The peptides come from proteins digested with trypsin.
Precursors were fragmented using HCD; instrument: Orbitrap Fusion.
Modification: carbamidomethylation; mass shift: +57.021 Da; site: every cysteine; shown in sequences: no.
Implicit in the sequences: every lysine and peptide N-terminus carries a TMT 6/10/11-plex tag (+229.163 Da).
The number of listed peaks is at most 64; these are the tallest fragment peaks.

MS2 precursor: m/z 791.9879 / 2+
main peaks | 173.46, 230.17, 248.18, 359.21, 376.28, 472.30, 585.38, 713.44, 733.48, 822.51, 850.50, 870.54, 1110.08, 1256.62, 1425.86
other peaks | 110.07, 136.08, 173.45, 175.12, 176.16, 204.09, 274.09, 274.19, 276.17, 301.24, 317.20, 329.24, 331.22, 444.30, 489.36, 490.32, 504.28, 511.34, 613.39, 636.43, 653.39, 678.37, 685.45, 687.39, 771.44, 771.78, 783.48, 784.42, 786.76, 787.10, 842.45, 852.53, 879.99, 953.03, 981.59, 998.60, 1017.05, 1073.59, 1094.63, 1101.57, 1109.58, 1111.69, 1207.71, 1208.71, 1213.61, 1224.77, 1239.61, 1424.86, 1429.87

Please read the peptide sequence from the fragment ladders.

The precursor m/z of 791.9879 at charge 2+ translates to a neutral mass of 1581.961 Da.

The y-ion series, read from the C-terminus, with a start of 19.018 (water plus a proton):
y1 376.28: +357.26 = K(+229.16)
y2 489.36: +113.08 = L/I
y3 636.43: +147.07 = F
y4 733.48: +97.05 = P
y5 870.54: +137.06 = H
y6 998.60: +128.06 = Q
y7 1111.69: +113.09 = L/I
y8 1224.77: +113.08 = L/I
Subtracting the last y ion from MH+: 358.20 = E with the terminal +229.16

Stepping through the b ions from the N-terminus, beginning from a proton (1.007):
b1 359.21: +358.20 = E with the terminal +229.16
b2 472.30: +113.09 = L/I
b3 585.38: +113.08 = L/I
b4 713.44: +128.06 = Q
b5 850.50: +137.06 = H
b7 1094.63: +244.13 = tentatively F + P, or L/I + M, order unknown
b8 1207.71: +113.08 = L/I
Gap from the last b ion to MH+ - H2O: 357.25 = K(+229.16)

The assignment is ELLQHPFLK, and calculation gives its mass as 1581.965 Da. The masses do not tell L from I, so that choice is not read from the ladders.

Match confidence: 99%
Peak annotations: [(110.07, "immonium H"), (230.17, "cleaved tag"), (331.22, "a1"), (359.21, "b1"), (376.28, "y1"), (444.30, "a2"), (472.30, "b2"), (489.36, "y2"), (585.38, "b3"), (636.43, "y3"), (685.45, "a4"), (713.44, "b4"), (733.48, "y4"), (783.48, "precursor-NH3^2"), (822.51, "a5"), (850.50, "b5"), (870.54, "y5"), (998.60, "y6"), (1094.63, "b7"), (1111.69, "y7"), (1207.71, "b8"), (1208.71, "b8 M+1"), (1224.77, "y8")]